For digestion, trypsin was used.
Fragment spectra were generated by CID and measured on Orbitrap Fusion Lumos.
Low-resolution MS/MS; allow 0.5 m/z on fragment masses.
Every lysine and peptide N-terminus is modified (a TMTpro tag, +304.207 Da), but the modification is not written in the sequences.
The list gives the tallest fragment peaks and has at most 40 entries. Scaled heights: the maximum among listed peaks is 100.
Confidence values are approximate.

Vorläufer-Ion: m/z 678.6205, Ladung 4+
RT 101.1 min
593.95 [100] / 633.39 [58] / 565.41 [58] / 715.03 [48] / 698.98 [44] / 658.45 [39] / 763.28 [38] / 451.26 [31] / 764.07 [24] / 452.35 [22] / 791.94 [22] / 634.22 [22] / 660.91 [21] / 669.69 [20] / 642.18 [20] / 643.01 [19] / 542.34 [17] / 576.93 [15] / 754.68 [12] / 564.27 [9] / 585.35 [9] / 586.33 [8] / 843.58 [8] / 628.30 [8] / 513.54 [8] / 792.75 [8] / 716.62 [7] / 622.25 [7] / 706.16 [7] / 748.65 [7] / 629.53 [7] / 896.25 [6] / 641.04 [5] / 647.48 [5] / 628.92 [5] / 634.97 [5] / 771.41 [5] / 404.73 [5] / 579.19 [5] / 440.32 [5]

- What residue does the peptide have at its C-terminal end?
  Lysine, written K.

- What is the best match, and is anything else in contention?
  DAAVM[+15.9949]AFGSILEGPEPNQLK
Conf.: 0.99

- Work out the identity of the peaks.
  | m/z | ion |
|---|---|
| 451.26 | y1 |
| 542.34 | b8(2+) |
| 564.27 | y2 |
| 565.41 | y7(2+) |
| 593.95 | y8(2+) |
| 633.39 | b10-H2O(2+) |
| 642.18 | b10(2+) |
| 658.45 | y9(2+) |
| 698.98 | b11(2+) |
| 715.03 | y10(2+) |
| 763.28 | b12(2+) |
| 771.41 | y11(2+) |
| 791.94 | b13(2+) |
| 843.58 | y13(2+) |

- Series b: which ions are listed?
  b8, b10, b11, b12 and b13.

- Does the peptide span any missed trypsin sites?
  Zero.

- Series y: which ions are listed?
  y1, y2, y7, y8, y9, y10, y11 and y13.